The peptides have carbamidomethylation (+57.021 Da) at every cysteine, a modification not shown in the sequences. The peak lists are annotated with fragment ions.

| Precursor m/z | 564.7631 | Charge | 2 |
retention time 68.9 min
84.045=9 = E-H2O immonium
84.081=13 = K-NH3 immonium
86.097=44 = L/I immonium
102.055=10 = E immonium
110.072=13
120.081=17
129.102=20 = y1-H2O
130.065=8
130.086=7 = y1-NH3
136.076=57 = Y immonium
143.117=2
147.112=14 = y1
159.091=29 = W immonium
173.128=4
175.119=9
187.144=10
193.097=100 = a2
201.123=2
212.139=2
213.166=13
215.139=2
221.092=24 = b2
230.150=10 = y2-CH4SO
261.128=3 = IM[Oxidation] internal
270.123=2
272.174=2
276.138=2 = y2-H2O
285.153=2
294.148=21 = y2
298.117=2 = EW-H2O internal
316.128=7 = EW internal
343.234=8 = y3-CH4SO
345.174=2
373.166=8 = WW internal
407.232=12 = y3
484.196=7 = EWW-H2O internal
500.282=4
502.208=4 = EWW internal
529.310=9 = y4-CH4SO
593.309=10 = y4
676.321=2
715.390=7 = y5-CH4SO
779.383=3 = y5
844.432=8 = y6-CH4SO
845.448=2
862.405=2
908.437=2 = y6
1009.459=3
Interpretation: GYEWWIM[Oxidation]K, 99%
Modified residues: oxidation on M7; Calculated monoisotopic mass: 1127.5110 Da; Share of listed intensity explained: 81%; Backbone bonds with an ion: 6 of 7; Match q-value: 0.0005; Measured neutral mass: 1127.512 Da; Order taken from the database: G1-Y2

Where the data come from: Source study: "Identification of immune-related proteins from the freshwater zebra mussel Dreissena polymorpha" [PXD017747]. Species sampled: Dreissena polymorpha. Peptides were generated by digestion with trypsin. The spectra were recorded on Q Exactive HF.